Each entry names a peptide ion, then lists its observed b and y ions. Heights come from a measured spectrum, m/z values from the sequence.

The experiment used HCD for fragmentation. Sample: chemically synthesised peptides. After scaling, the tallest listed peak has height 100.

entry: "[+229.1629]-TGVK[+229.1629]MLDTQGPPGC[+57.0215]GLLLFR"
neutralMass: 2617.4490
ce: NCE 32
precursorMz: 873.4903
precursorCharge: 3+
mz: [1643.857, 1530.773, 1489.845, 1432.823, 1415.746, 1314.699, 1304.765, 1222.676, 1203.717, 1186.640, 1149.142, 1144.626, 1129.619, 1116.116, 1092.600, 1088.690, 1066.582, 1036.058, 1032.566, 979.516, 975.606, 951.005, 935.513, 878.492, 870.990, 844.566, 793.952, 745.426, 718.461, 716.915, 652.886, 602.362, 593.824, 565.313, 548.355, 544.849, 516.787, 488.307, 487.308, 435.271, 422.786, 388.239, 331.218, 322.187, 175.119]
intensity: [1, 4, 5, 4, 23, 4, 2, 7, 4, 25, 3, 5, 19, 1, 7, 2, 3, 9, 19, 8, 2, 3, 5, 3, 2, 1, 9, 48, 5, 37, 15, 100, 3, 28, 3, 14, 4, 10, 3, 4, 5, 2, 5, 4, 14]
assignment: ["y15", "y14", "b10", "b9", "y13", "y12", "b8", "b19++", "b7", "y11", "b18++", "y19++", "y10", "y18++", "b17++", "b6", "y17++", "b16++", "y9", "b15++", "b5", "b14++", "y8", "y7", "b13++", "b4", "b11++", "b10++", "y6", "b9++", "b8++", "b7++", "y11++", "y10++", "y4", "b6++", "y9++", "b5++", "b3", "y3", "b4++", "b2", "b1", "y2", "y1"]

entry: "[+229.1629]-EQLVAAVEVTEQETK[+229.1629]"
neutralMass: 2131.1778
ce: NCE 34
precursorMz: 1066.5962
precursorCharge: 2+
mz: [1645.921, 1532.837, 1433.769, 1362.731, 1291.694, 1192.626, 1168.677, 1069.609, 1063.583, 964.515, 940.567, 863.467, 841.498, 770.461, 734.425, 699.424, 606.366, 600.355, 487.271, 477.323, 376.276, 359.213]
intensity: [2, 7, 17, 12, 12, 19, 12, 22, 17, 27, 29, 14, 49, 64, 29, 95, 22, 100, 80, 54, 42, 51]
assignment: ["y13", "y12", "y11", "y10", "y9", "y8", "b9", "b8", "y7", "y6", "b7", "y5", "b6", "b5", "y4", "b4", "y3", "b3", "b2", "y2", "y1", "b1"]

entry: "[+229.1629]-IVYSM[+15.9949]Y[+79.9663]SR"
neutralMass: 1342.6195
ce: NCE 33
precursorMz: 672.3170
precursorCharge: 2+
mz: [1169.515, 1001.380, 902.311, 839.453, 739.248, 692.418, 605.386, 505.181, 442.323, 343.254, 262.151, 175.119]
intensity: [8, 28, 15, 8, 9, 20, 40, 8, 65, 100, 8, 45]
assignment: ["b7", "y7", "y6", "b5", "y5", "b4", "b3", "y3", "b2", "b1", "y2", "y1"]

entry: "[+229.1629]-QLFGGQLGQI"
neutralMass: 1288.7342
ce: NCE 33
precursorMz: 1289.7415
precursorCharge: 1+
mz: [1158.647, 1030.588, 973.567, 932.520, 860.483, 819.436, 732.424, 675.403, 618.381, 558.325, 471.313, 430.266, 358.229, 317.182, 260.160]
intensity: [32, 33, 49, 2, 100, 3, 35, 35, 68, 2, 74, 2, 74, 1, 2]
assignment: ["b9", "b8", "b7", "y9", "b6", "y8", "b5", "b4", "b3", "y5", "b2", "y4", "b1", "y3", "y2"]